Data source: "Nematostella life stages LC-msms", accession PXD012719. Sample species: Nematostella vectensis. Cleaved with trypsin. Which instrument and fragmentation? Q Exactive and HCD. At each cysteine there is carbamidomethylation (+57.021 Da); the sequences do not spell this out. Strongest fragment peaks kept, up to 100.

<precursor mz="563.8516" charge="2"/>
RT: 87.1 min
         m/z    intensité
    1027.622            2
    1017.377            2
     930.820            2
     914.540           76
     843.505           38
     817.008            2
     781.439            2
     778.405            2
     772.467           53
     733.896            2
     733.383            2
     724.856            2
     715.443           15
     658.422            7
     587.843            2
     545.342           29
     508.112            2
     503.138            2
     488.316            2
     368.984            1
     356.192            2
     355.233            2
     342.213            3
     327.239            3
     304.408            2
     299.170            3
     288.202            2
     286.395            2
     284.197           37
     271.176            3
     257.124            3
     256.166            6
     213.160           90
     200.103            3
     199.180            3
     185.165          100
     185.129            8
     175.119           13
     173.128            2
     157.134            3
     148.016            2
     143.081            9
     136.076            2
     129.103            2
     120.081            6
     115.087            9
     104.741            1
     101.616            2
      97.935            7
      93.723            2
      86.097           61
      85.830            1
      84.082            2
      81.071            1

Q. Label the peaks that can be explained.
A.
mz,ion
86.097,immonium L/I
115.087,internal-AA-CO
143.081,internal-AA
157.134,internal-LA-CO
175.119,y1+
185.129,internal-LA
185.165,a2+
200.103,internal-AAG
213.160,b2+
256.166,internal-LAA
257.124,internal-AAGG
271.176,y2-NH3+
284.197,b3+
288.202,y2+
299.170,internal-AGGL
327.239,a4+
355.233,b4+
488.316,y4+
545.342,y5+
658.422,y6+
715.443,y7+
772.467,y8+
843.505,y9+
914.540,y10+
1027.622,y11+

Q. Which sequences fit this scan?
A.
1. VLAAGGLGSIIR [99%]

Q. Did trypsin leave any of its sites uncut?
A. Zero missed sites.